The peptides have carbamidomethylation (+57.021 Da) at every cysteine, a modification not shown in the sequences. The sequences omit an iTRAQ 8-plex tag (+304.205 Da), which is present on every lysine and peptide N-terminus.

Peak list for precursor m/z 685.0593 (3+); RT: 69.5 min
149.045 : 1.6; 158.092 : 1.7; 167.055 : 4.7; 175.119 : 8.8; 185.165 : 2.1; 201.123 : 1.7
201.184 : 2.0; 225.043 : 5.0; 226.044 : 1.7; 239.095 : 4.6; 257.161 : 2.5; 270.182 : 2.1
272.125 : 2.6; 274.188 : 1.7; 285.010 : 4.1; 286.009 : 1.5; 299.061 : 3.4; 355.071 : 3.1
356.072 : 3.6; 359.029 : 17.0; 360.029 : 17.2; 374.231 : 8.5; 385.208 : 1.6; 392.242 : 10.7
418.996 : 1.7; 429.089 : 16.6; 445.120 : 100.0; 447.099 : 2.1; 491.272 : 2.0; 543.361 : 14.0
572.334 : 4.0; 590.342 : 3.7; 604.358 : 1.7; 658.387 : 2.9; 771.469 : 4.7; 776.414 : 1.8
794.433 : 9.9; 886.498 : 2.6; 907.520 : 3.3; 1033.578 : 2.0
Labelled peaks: y1 +R 175.119, y2 +V 274.188, y5 +GVL 543.361, y6 +D 658.387, y7 +I 771.469, y8 +D 886.498, y9 +F 1033.578, b1 +S 392.242, b3 +PT 590.342, b5 +FG 794.433, b6 +L 907.520, y1-NH3 158.092, y2-NH3 257.161, b3-H2O 572.334, b5-H2O 776.414, int. GVL 270.182, int. DGV 272.125, int. IDGV 385.208
Best candidate: SPTFGLLFDIDGVLVR
Estimated probability: 99%
Chemical formula: C89[13C]7H153N22[15N]O26; Precursor mass error: -0.1 ppm; Matched intensity: 28%; Backbone bonds with an ion: 11 of 15; Protein: Haloacid dehalogenase like hydrolase domain containing 5 (Hdhd5, D3ZQB6); Position in protein: 86-101; Neutral mass: 2052.156 Da; Order not fixed by the main ion series: P2-T3, F4-G5, G12-L14

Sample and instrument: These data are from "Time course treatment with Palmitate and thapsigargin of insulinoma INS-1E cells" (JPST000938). Biological source: Rattus rattus. The protease here was trypsin. MS2 spectra: HCD, acquired on LTQ Orbitrap Velos.